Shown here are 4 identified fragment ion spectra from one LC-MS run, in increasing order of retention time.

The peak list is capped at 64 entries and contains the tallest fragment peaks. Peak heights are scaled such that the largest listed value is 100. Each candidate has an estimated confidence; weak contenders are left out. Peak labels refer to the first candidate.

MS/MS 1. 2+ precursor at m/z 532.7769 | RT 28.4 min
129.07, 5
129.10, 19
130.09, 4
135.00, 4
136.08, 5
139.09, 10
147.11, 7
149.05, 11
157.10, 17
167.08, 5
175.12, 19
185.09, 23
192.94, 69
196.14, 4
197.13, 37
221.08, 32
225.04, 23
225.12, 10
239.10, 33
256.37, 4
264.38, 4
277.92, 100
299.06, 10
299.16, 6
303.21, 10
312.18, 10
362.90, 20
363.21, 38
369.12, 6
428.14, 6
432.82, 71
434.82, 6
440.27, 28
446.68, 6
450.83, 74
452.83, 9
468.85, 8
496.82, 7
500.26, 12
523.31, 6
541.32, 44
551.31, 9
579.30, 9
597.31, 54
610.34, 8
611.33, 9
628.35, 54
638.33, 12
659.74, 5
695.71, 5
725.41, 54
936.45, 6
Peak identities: y(1) +K (147.11), y(2) +R (303.21), y(3) +H (440.27), y(4) +T (541.32), y(5) +S (628.35), y(6) +P (725.41), y(6)^2+ (363.21), b(2) +[-17.0265]-QI (225.12), y(1)-H2O (129.10), y(1)-NH3 (130.09), y(4)-H2O (523.31), y(5)-H2O (610.34), y(5)-NH3 (611.33), a(2) (197.13), internal-PSTHR (579.30)
First choice: [-17.0265]-QIDPSTHRK, 99%

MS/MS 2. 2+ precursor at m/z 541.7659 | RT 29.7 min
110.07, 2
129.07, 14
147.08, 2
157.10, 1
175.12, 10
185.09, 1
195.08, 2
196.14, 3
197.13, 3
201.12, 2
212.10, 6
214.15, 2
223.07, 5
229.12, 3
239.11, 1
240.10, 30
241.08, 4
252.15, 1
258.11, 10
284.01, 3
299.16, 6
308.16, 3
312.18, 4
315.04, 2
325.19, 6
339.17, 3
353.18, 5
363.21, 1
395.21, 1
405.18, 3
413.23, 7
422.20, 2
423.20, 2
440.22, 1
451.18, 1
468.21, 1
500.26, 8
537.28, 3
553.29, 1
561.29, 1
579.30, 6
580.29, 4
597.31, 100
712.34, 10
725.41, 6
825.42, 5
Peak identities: y(1) +R (175.12), y(2) +H (312.18), y(3) +T (413.23), y(4) +S (500.26), y(5) +P (597.31), y(5)^2+ (299.16), y(6) +D (712.34), y(7) +I (825.42), b(2) +EQ (258.11), y(5)-H2O (579.30), y(5)-NH3 (580.29), b(2)-H2O (240.10), b(2)-NH3 (241.08), b(3)-H2O (353.18), b(4)-H2O (468.21), internal-PS-CO (157.10), internal-PS (185.09), internal-ID-CO (201.12), internal-ID (229.12), internal-TH (239.11), internal-PSTH (423.20), Imm-H (110.07)
First choice: EQIDPSTHR, 99%

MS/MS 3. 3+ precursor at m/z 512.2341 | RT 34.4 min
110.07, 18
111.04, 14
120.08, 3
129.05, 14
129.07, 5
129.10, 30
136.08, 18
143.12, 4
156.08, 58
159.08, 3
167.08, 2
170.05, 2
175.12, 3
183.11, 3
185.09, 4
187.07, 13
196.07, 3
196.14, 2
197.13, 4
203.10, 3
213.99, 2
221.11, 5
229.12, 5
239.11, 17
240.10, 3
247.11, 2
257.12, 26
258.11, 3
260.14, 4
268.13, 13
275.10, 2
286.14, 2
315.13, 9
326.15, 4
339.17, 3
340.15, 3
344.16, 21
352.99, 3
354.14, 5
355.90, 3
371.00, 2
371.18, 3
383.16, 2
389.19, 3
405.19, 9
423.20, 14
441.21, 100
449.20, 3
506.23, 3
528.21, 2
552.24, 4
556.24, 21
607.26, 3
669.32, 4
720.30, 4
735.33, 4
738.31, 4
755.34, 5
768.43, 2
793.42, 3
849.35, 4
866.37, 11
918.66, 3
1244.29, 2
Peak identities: y(1) +H (156.08), y(2) +T (257.12), y(2)^2+ (129.07), y(3) +S (344.16), y(4) +P (441.21), y(4)^2+ (221.11), y(5) +D (556.24), y(6) +I (669.32), b(2) +MK (260.14), b(3) +E (389.19), b(4) +Y (552.24), b(6) +GE (738.31), b(7) +Q (866.37), y(2)-H2O (239.11), y(3)-H2O (326.15), y(4)-H2O (423.20), b(3)-H2O (371.18), b(6)-H2O (720.30), b(7)-NH3 (849.35), precursor-H2O^3+ (506.23), internal-GE-CO (159.08), internal-PS-H2O (167.08), internal-PS (185.09), internal-GE (187.07), internal-ID (229.12), internal-EQ-H2O (240.10), internal-EQ (258.11), internal-PST-H2O (268.13), internal-PST (286.14), internal-GEQ (315.13), Imm-H (110.07), Imm-Y (136.08)
First choice: MKEYGEQIDPSTH, 99%

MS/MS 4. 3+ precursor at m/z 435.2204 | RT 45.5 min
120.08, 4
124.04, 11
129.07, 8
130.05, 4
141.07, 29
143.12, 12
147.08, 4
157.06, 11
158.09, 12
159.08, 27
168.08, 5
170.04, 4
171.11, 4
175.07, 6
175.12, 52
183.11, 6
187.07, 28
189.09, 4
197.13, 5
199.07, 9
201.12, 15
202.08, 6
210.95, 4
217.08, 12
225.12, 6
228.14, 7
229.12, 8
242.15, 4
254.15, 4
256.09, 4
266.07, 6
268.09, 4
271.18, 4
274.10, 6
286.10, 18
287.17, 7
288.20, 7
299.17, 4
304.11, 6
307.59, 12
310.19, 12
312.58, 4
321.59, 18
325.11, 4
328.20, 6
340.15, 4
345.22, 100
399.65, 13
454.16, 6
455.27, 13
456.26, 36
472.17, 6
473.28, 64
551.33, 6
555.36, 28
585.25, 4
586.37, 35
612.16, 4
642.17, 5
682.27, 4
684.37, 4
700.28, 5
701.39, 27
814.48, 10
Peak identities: y(1) +R (175.12), y(2) +I (288.20), y(3) +G (345.22), y(4) +Q (473.28), y(5) +L (586.37), y(6) +D (701.39), y(7) +L (814.48), b(2) +GE (187.07), b(3) +S (274.10), y(1)-NH3 (158.09), y(2)-NH3 (271.18), y(3)-NH3 (328.20), y(4)-H2O (455.27), y(4)-NH3 (456.26), y(6)-NH3 (684.37), b(3)-H2O (256.09), b(5)-H2O (472.17), b(6)-H2O (585.25), b(7)-H2O (700.28), a(2) (159.08), internal-GI-CO (143.12), internal-SS-CO (147.08), internal-SS-H2O (157.06), internal-GI (171.11), internal-SS (175.07), internal-ES-CO (189.09), internal-ES-H2O (199.07), internal-LD-CO (201.12), internal-ES (217.08), internal-LD (229.12), internal-LQ (242.15), internal-ESS-H2O (286.10), internal-LQG (299.17), internal-ESS (304.11)
First choice: GESSELDLQGIR, 99%

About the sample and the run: The sample under study is from Homo sapiens. The data were collected using HCD fragmentation.